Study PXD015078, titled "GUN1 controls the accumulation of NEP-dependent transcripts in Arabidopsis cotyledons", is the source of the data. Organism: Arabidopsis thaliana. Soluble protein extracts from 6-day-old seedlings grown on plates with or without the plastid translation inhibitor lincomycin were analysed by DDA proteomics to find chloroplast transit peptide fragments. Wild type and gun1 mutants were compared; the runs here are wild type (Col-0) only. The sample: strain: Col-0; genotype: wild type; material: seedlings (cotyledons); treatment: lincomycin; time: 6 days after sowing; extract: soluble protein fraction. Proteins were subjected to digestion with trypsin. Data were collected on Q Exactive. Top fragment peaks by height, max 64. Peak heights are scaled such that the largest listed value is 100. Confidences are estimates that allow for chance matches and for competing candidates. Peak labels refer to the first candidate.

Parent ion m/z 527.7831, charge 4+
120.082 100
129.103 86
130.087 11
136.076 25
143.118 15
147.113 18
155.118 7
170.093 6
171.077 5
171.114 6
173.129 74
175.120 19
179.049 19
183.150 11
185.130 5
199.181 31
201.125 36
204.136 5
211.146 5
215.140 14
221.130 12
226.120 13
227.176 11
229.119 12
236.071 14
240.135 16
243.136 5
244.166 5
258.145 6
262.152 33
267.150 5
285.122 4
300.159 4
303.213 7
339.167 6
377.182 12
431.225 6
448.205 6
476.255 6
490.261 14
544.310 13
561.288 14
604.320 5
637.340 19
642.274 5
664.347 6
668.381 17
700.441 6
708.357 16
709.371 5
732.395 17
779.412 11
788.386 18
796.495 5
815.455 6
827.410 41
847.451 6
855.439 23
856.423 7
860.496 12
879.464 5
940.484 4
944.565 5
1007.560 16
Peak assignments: immonium F = 120.082, y_1-H2O = 129.103, y_1-NH3 = 130.087, y_1 = 147.113, b_3-NH3 = 226.120, b_5 = 431.225, b_6 = 544.310, y_10 2+ = 604.320, y_12-H2O 2+ = 709.371, y_6 = 732.395, b_8 = 788.386, y_7 = 879.464, y_8 = 1007.560
Suggested sequence: KGGTSIEDLAEKFPDM(+15.99)IIK 90%
Formula: C93H154N22O31S | Monoisotopic mass: 2107.0871 Da | Mass error: +7.7 ppm | Matched intensity: 32% | Cleavages seen: 8 of 18 | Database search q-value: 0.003 | Precursor neutral mass: 2107.103 Da | Residues whose order the peaks leave open: K1-S5, E7-D8, A10-E11, P14-I18